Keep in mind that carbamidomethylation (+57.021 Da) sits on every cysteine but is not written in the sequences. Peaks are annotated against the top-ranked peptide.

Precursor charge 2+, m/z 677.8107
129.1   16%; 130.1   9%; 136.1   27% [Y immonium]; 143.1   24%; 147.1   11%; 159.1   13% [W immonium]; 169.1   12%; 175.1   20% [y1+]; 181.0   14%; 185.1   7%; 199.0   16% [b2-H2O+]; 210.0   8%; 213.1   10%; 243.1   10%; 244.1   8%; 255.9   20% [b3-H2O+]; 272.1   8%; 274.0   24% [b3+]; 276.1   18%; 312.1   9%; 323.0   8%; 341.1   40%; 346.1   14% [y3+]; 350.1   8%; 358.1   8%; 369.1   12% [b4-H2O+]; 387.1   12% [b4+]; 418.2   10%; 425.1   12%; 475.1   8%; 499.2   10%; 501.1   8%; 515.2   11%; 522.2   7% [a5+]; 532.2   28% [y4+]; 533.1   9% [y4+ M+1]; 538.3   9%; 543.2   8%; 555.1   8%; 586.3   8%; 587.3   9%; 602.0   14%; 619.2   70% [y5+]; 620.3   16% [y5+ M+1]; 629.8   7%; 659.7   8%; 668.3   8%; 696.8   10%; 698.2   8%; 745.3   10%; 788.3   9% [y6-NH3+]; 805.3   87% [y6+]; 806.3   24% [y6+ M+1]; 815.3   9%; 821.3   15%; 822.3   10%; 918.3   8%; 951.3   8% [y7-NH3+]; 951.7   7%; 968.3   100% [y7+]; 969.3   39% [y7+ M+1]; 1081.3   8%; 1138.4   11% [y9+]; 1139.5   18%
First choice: ESGIYWSWGNR
Probability correct: 0.99
PTMs: none
Elemental formula: C62H83N17O18
Precursor error: -2.5 ppm
Share of listed intensity explained: 55%
Bond coverage: 8 of 10
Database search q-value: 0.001
From protein: Protochlorophyllide reductase (Tery_0109, Q11A66)
Position in protein: 277-287
Neutral mass: 1353.607 Da
Residues the ladder does not order: E1-S2, G9-N10

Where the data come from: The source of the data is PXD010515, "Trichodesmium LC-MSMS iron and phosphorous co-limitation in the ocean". The sample under study is from Trichodesmium erythraeum IMS101. The protein sample was treated with trypsin for digestion. MS used: Orbitrap Fusion. Fragment m/z values are accurate only to about 0.5.